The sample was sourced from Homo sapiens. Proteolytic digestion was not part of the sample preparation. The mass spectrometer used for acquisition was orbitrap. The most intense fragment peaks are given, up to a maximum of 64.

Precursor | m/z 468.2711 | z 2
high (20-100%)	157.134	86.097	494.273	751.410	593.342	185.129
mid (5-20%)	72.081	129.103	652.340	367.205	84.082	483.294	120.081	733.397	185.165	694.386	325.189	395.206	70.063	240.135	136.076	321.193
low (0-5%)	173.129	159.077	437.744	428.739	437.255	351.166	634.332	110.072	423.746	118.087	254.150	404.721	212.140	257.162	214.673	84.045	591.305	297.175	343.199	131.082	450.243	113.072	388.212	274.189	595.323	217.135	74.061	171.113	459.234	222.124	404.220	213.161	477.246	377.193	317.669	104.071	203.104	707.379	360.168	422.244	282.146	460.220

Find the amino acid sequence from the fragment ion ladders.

The precursor at m/z 468.2711 with charge 2+ has a neutral mass of 934.528 Da.

y ions read from the C-terminal end; the starting point is water plus a proton (19.018):
y1 118.087: +99.069 = V
y2 274.189: +156.102 = R
y3 437.255: +163.066 = Y
y4 494.273: +57.018 = G
y5 593.342: +99.069 = V
y6 694.386: +101.044 = T
y7 751.410: +57.024 = G
Gap from the last y ion to MH+: 184.12 = a gap (could be A + L/I, in either order)

b series, read from the N-terminus, starting from a proton (1.007):
b2 185.129: +184.122 = a gap (could be A + L/I, in either order)
b4 343.199: +158.070 = a gap (could be A + S, or G + T, in either order)

Sequence with mass gaps: (184.122 Da)GTVGYRV.

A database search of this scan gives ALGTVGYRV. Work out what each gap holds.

184.122: AL, 184.121 by calculation
Total: 934.524 Da calculated, 934.528 Da from the precursor.

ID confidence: 99%
Labelled peaks:
118.087  y1
274.189  y2
437.255  y3
494.273  y4
593.342  y5
297.175  y5²⁺
694.386  y6
751.410  y7
185.129  b2
343.199  b4
257.162  y2-NH3
477.246  y4-NH3
733.397  y7-H2O
367.205  y7-H2O²⁺
423.746  y8-H2O²⁺
325.189  b4-H2O
157.134  a2
131.082  int. GT-CO
159.077  int. GT
171.113  int. LG
377.193  int. GYR
72.081  imm. V
74.061  imm. T
86.097  imm. L/I
136.076  imm. Y